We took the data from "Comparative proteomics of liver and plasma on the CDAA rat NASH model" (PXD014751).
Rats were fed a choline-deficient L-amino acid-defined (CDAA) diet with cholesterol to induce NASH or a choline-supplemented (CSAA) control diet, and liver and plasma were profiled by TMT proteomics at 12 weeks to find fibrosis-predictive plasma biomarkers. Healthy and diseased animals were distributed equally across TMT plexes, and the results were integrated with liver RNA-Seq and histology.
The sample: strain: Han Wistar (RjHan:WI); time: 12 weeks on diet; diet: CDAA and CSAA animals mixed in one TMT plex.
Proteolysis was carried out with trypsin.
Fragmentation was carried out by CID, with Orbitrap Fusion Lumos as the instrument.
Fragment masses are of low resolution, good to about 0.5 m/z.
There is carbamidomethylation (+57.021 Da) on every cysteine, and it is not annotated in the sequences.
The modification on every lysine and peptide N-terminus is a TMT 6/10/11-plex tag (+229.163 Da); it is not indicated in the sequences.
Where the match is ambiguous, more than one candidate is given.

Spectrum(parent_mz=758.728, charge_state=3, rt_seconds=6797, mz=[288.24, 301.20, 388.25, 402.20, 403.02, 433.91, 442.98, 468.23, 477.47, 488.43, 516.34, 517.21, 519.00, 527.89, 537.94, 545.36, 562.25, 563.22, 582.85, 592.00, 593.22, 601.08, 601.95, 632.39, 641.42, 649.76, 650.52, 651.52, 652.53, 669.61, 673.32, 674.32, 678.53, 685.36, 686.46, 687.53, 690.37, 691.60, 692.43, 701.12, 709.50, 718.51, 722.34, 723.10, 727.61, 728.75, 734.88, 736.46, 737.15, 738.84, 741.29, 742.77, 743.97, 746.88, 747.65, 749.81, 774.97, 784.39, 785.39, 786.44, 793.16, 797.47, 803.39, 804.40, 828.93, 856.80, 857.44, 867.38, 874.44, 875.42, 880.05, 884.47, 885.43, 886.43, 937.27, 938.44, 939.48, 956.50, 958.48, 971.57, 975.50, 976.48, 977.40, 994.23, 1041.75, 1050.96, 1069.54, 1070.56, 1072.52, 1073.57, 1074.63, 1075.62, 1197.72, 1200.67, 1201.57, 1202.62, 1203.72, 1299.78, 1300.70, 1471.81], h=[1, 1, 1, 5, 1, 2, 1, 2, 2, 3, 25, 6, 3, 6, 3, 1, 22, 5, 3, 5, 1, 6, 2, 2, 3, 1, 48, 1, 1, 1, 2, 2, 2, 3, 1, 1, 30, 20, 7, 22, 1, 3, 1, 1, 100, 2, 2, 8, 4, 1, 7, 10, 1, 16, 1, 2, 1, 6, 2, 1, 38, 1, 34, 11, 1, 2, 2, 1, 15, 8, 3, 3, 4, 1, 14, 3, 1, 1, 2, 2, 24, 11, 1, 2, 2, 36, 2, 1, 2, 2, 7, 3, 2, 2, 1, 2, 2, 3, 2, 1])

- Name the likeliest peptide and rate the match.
  ASQPPSSSTQVTAIQCNIR, probability 0.99

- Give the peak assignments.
  402.20 y3 | 562.25 y4 | 690.37 y5 | 803.39 y6 | 874.44 y7 | 975.50 y8 | 1074.63 y9 | 537.94 y9^2 | 880.05 y16^2 | 516.34 b3 | 884.47 b7 | 971.57 b8 | 1299.78 b11 | 650.52 b11^2 | 701.12 b12^2 | 736.46 b13^2 | 793.16 b14^2 | 937.27 b16^2 | 1050.96 b18^2 | 527.89 b9-18^2 | 592.00 b10-18^2 | 641.42 b11-18^2 | 727.61 b13-18^2 | 403.02 y3 M+1 | 517.21 b3 M+1 | 563.22 y4 M+1 | 804.40 y6 M+1 | 875.42 y7 M+1 | 976.48 y8 M+1 | 1075.62 y9 M+1 | 1300.70 b11 M+1

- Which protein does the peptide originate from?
  Peroxisomal trans-2-enoyl-CoA reductase (Pecr, Q9WVK3), residues 64 to 82.

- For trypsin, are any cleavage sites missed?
  None.

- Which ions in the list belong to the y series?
  y3, y4, y5, y6, y7, y8, y9 and y16.

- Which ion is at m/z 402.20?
  The annotation at m/z 402.20 is y3, which stands for the last 3 residues (NIR), charge 1+.